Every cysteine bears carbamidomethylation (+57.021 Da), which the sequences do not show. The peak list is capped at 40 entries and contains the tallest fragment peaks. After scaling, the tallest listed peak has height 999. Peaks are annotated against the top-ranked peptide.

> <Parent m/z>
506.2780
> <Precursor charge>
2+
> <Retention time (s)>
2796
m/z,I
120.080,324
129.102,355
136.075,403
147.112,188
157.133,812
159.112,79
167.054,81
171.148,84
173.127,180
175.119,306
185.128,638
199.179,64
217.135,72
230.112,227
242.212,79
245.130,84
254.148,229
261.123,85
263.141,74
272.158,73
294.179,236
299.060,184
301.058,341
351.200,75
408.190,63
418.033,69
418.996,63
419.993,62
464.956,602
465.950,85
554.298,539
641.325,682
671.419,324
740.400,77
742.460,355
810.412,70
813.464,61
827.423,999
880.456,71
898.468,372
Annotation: 147.112: y1 +K | 294.179: y2 +F | 554.298: y4 +PY | 641.325: y5 +S | 740.400: y6 +V | 827.423: y7 +S | 898.468: y8 +A | 185.128: b2 +LA | 272.158: b3 +S | 129.102: y1-H2O | 810.412: y7-NH3 | 880.456: y8-H2O | 254.148: b3-H2O | 157.133: a2 | 261.123: int(PY) | 408.190: int(PYF) | 120.080: F immonium | 136.075: Y immonium
Ranking:
* LASVSPYFK | 99%
Modified residues: none
Molecular formula: C49H74N10O13
Calculated mass: 1010.5437 Da
Backbone bonds with an ion: 7 of 8
Protein: Kelch-like protein 28 (KLHL28, Q9NXS3)
Location: 53-61
Protein's organism: Homo sapiens
Observed mass: 1010.541 Da

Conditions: Organism of origin: Homo sapiens. Precursor fragmentation: HCD.